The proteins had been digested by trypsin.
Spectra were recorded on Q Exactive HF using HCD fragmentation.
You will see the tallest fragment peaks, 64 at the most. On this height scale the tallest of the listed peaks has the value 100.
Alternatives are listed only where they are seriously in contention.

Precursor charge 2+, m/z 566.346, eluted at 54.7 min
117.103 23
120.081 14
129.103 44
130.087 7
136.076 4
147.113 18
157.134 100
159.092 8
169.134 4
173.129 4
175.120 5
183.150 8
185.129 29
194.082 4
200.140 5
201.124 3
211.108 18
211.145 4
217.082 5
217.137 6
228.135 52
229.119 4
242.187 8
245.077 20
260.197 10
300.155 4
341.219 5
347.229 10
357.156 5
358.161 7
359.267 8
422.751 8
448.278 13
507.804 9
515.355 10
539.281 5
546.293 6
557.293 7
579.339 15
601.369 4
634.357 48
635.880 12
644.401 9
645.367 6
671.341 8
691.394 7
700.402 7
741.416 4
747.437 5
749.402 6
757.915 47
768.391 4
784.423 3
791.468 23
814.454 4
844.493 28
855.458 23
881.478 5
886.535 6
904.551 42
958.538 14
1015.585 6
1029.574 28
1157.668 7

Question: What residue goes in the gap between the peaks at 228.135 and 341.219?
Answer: The residue mass of leucine or isoleucine (L/I) is 113.084, which matches the gap of 113.084.

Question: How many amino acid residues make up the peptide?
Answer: Residue count: 10.

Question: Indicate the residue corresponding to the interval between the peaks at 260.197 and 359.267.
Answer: A difference of 99.070 is observed; it matches valine (V), residue mass 99.068.

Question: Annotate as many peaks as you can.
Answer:
ion	m/z
imm F	120.081
y1-H2O	129.103
y1-NH3	130.087
y1	147.113
a2	200.140
b2-NH3	211.108
b2	228.135
y2-H2O	242.187
y2	260.197
b3	341.219
y3	359.267
y9-H2O++	507.804
y5	515.355
y6	644.401
y7	791.468
b8-NH3	855.458
y8-H2O	886.535
y8	904.551
y9-NH3	1015.585

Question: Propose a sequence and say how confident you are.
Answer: VQLFEGVVIK
Certainty: secure, 99%
Also possible: nothing close

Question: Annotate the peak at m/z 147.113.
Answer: m/z 147.113 = y1; the last residue (K), charge 1+.

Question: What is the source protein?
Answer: Large ribosomal subunit protein bL19 (rplS, A0A3D9KJK4, Cohnella phaseoli), residues 40 to 49; number of other genes with the same peptide: 1.

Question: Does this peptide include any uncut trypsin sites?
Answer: No site was missed.

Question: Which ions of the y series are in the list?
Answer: y1, y2, y3, y5, y6, y7 and y8.